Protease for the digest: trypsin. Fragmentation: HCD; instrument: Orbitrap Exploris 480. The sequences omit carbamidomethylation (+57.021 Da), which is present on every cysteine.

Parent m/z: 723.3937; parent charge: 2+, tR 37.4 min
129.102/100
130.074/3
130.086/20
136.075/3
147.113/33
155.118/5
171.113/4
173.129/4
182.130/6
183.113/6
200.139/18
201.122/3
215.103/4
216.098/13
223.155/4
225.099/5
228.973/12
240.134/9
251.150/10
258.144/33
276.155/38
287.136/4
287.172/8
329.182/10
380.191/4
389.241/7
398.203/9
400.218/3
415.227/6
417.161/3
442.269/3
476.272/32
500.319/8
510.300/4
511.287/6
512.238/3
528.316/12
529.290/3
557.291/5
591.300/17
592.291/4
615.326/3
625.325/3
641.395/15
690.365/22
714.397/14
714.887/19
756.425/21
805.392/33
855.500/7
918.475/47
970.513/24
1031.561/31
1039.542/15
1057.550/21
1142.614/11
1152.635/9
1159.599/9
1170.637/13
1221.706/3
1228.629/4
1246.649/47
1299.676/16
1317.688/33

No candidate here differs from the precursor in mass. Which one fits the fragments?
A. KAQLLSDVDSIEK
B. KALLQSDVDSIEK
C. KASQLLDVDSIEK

The answer is C. Matched fragment ions of the b and y series: 18 for A, 18 for B and 22 for C.

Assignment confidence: very strong
What each peak is: 129.102 = y1-H2O+ | 918.475 = y8+ | 1246.649 = y11+ | 276.155 = y2+ | 805.392 = y7+ | 147.113 = y1+ | 258.144 = y2-H2O+ | 1317.688 = y12+ | 476.272 = y4+ | 1031.561 = y9+ | 970.513 = b9+ | 690.365 = y6+ | 1057.550 = b10+ | 756.425 = b7+ | 130.086 = y1-NH3+ | 714.887 = precursor-NH3++ | 200.139 = b2+ | 591.300 = y5+ | 1299.676 = b12+ | 1039.542 = b10-H2O+ | 641.395 = b6+ | 714.397 = precursor-H2O++ | 216.098 = internal SQ | 1170.637 = b11+ | 528.316 = b5+ | 329.182 = internal SQL | 398.203 = b4-NH3+ | 1152.635 = b11-H2O+ | 500.319 = a5+ | 287.172 = b3+ | 855.500 = b8+ | 389.241 = y3+ | 511.287 = b5-NH3+ | 182.130 = b2-H2O+ | 415.227 = b4+ | 183.113 = b2-NH3+ | 215.103 = internal DV | 1228.629 = y11-H2O+ | 287.136 = internal ASQ | 173.129 = internal SI-CO | 510.300 = b5-H2O+ | 201.122 = internal SI | 417.161 = internal DVDS | 442.269 = internal SQLL | 400.218 = internal ASQL